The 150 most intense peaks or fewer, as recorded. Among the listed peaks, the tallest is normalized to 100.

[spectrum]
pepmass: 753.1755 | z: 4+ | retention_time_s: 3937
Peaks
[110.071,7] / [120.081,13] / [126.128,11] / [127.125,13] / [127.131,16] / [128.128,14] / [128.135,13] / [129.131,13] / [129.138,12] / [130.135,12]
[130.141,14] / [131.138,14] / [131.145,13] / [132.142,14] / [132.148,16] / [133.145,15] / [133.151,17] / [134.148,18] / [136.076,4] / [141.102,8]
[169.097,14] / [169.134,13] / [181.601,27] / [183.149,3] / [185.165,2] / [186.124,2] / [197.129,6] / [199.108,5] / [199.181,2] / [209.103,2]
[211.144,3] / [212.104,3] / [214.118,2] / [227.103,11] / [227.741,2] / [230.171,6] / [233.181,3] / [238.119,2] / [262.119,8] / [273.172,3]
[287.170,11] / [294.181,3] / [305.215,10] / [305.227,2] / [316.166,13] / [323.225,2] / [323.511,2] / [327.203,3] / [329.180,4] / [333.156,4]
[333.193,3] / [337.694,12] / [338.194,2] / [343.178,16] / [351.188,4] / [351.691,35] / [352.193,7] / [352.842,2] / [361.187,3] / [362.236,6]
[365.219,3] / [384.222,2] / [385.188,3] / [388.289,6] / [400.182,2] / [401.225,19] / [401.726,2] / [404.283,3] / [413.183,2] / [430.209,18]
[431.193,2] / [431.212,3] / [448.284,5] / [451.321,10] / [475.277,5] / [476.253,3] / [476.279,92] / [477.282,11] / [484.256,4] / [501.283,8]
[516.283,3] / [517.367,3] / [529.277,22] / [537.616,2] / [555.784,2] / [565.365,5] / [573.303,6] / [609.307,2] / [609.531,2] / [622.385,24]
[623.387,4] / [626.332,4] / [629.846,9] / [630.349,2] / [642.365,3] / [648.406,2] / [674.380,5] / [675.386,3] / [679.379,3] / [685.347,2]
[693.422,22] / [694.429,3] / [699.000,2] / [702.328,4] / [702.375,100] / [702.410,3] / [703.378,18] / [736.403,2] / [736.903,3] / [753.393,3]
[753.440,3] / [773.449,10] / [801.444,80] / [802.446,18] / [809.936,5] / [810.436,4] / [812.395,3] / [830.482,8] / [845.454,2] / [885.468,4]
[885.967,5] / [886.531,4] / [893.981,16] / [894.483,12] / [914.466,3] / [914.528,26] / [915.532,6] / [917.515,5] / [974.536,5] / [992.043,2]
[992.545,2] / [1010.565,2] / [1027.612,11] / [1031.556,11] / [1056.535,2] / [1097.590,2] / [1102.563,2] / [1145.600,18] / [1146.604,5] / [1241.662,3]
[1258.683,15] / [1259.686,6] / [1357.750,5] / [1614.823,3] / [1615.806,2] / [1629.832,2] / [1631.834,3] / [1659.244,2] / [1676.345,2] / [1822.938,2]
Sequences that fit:
* [TMTpro]-GNPEVILPVPAFNVINGGSHAGNK[TMTpro] (0.99)
Modified residues: a TMTpro tag on the N-terminus and a TMTpro tag on K24
Chemical formula: C123[13C]14H219N33[15N]4O38
Mass error: +1.2 ppm
Intensity explained: 79%
Precursor neutral mass: 3008.673 Da
Specificity: one end was not made by the enzyme
Order not fixed by the main ion series: P3-E4, P8-V9
Ions assigned: y1+ +K[TMTpro] 451.32; y2+ +N 565.37; y3+ +G 622.39; y4+ +A 693.42; y5+ +H 830.48; y6+ +S 917.52; y7+ +G 974.54; y8+ +G 1031.56; y8++ 516.28; y9+ +N 1145.60; y9++ 573.30; y10+ +I 1258.68; y10++ 629.85; y11+ +V 1357.75; y11++ 679.38; y12++ +N 736.40; y13++ +F 809.94; y14++ +A 845.45; y15++ +P 893.98; y17++ +PV 992.04; b1+ +[TMTpro]-G 362.24; b2+ +N 476.28; b4+ +PE 702.38; b5+ +V 801.44; b6+ +I 914.53; b7+ +L 1027.61; y10-NH3+ 1241.66; y15-NH3++ 885.47; b4-NH3+ 685.35; a2+ 448.28; a4+ 674.38; a5+ 773.45; a6+ 886.53; PA-CO internal 141.10; PA internal 169.10; PV-CO internal 169.13; LP-CO internal 183.15; NV-CO internal 186.12; PV internal 197.13; PE-CO internal 199.11; HA internal 209.10; LP internal 211.14; NP internal 212.10; NV internal 214.12; PE internal 227.10; FN internal 262.12; PVP internal 294.18; PAF internal 316.17; NVI internal 327.20; AFN internal 333.16; FNV internal 361.19; PVPA internal 365.22; VING internal 384.22; PAFN internal 430.21; PAFNV internal 529.28; PVPAFN internal 626.33; PAFNVI internal 642.37; immonium H 110.07; immonium F 120.08; intact tag 305.22; tag reporter 126.13; tag reporter 127.13; tag reporter 127.13; tag reporter 128.13; tag reporter 128.14; tag reporter 129.13; tag reporter 129.14; tag reporter 130.14; tag reporter 130.14; tag reporter 131.14; tag reporter 131.15; tag reporter 132.14; tag reporter 132.15; tag reporter 133.15; tag reporter 133.15; tag reporter 134.15; PAFN internal isotope 431.21; b2+ isotope 477.28; y3+ isotope 623.39; y10++ isotope 630.35; a4+ isotope 675.39; y4+ isotope 694.43; b4+ isotope 703.38; y12++ isotope 736.90; b5+ isotope 802.45; y13++ isotope 810.44; y15-NH3++ isotope 885.97; y15++ isotope 894.48; b6+ isotope 915.53; y17++ isotope 992.55; y9+ isotope 1146.60; y10+ isotope 1259.69

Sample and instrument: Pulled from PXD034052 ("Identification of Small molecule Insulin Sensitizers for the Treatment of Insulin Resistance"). The sample material stems from Mus musculus. The sample: multiplex: pooled TMTpro-16plex channels of mixed experimental conditions. Digestion: trypsin. Fragmentation: HCD; instrument: Orbitrap Eclipse.